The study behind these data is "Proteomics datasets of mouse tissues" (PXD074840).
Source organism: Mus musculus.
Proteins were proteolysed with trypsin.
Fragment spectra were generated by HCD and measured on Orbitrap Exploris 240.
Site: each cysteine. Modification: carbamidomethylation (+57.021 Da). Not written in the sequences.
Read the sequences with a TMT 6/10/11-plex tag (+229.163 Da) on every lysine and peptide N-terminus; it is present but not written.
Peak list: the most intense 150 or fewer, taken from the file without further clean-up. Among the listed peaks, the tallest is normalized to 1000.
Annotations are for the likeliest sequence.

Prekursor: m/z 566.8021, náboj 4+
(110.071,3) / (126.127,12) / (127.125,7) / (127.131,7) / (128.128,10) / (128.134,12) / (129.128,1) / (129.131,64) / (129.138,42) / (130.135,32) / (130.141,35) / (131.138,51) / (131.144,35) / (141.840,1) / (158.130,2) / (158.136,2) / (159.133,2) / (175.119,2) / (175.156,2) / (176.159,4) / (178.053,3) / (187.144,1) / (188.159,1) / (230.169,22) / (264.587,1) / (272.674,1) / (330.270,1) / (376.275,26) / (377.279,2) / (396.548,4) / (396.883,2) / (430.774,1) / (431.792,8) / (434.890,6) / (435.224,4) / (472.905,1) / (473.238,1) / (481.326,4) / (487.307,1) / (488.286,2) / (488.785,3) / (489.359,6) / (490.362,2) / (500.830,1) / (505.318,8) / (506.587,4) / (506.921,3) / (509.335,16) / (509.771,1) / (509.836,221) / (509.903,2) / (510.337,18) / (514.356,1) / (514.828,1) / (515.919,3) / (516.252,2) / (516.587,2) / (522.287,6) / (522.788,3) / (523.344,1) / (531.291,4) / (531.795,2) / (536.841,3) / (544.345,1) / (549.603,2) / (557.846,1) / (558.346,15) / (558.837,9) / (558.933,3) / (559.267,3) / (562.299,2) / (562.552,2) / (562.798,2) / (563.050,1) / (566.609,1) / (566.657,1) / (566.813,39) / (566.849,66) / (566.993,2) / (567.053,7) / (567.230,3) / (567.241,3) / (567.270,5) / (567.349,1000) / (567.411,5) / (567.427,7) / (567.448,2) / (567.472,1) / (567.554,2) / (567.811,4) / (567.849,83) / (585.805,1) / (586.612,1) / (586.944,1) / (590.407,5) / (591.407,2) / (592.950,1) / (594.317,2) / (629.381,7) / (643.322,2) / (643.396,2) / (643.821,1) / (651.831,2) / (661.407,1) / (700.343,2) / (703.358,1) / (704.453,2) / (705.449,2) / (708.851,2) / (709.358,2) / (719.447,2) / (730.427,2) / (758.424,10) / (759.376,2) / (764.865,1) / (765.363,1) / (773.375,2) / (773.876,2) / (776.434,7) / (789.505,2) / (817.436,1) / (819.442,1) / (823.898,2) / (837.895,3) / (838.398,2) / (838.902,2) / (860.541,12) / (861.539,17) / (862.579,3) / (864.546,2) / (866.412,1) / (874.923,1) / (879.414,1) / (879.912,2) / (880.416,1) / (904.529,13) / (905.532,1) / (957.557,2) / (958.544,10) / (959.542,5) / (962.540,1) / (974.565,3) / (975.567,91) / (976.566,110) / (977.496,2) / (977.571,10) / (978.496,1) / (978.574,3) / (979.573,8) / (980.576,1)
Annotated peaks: y1 at 376.28; y2 at 489.36; y3 at 590.41; y4 at 719.45; y6 at 962.54; b6 at 817.44; b9^2 at 594.32; b9^3 at 396.55; b10^2 at 651.83; b10^3 at 434.89; b11^2 at 708.85; b11^3 at 472.91; b12^2 at 773.38; b12^3 at 515.92; b13^2 at 837.90; b13^3 at 558.93; b9-17^2 at 585.81; b10-17^2 at 643.32; b11-17^2 at 700.34; b12-17^2 at 764.87; b14-18^2 at 879.41; b14-17^2 at 879.91; a3 at 544.35; parent-18^4 at 562.30; whole tag at 230.17; reporter at 126.13; reporter at 127.13; reporter at 127.13; reporter at 128.13; reporter at 128.13; reporter at 129.13; reporter at 129.13; reporter at 129.14; reporter at 130.14; reporter at 130.14; reporter at 131.14; reporter at 131.14; y1+i at 377.28; b9^3+i at 396.88; b10^3+i at 435.22; b11^3+i at 473.24; y2+i at 490.36; b12^3+i at 516.25; b12^3+2i at 516.59; b13^3+i at 559.27; parent-18^4+i at 562.55; parent-18^4+2i at 562.80; parent-18^4+3i at 563.05; y3+i at 591.41; b10-17^2+i at 643.82; b11^2+i at 709.36; b12-17^2+i at 765.36; b12^2+i at 773.88; b13^2+i at 838.40; b13^2+2i at 838.90; b14-17^2+i at 880.42
Match: RGETSGRVDDNEETIK
Assignment confidence: fairly confident, 90%
Formula: C87[13C]8H160N26[15N]2O35 | Calculated monoisotopic mass: 2263.1810 Da | Error: -0.8 ppm | Protein: Adenylate kinase isoenzyme 1 (Ak1, Q9R0Y5) | Measured neutral mass: 2263.179 Da | Residues whose order the peaks leave open: R1-G6, R7-D9